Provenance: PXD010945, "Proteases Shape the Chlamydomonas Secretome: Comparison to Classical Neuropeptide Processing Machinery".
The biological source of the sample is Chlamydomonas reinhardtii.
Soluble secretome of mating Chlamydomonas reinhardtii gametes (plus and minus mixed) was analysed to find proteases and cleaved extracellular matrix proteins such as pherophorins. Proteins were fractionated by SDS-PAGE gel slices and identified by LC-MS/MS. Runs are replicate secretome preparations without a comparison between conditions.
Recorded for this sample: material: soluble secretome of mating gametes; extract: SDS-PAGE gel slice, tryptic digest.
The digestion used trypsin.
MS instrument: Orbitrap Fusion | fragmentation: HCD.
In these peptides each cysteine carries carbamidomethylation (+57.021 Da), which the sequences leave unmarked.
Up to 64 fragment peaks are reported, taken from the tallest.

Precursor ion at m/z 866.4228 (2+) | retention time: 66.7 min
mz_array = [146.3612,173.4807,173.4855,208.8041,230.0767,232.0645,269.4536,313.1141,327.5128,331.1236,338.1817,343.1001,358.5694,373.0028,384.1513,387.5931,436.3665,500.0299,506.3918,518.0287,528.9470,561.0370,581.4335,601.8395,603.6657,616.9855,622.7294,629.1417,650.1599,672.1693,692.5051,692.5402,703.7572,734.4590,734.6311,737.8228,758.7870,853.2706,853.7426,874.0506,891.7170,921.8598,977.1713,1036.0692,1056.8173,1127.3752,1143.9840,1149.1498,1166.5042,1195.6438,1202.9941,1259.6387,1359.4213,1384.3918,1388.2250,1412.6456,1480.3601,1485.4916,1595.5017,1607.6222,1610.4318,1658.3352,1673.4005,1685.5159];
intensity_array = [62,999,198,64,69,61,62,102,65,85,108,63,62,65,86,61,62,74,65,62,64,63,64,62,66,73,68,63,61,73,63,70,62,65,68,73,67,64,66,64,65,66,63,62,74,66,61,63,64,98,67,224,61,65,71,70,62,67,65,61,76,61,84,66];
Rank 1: NDTAAPVDGLM(ox)IQTNR [uncertain, 60%]
Annotation: b2 at 230.0767; b3-H2O at 313.1141; b3 at 331.1236; b4-H2O at 384.1513; y11-CH4SO at 1195.6438; y11 at 1259.6387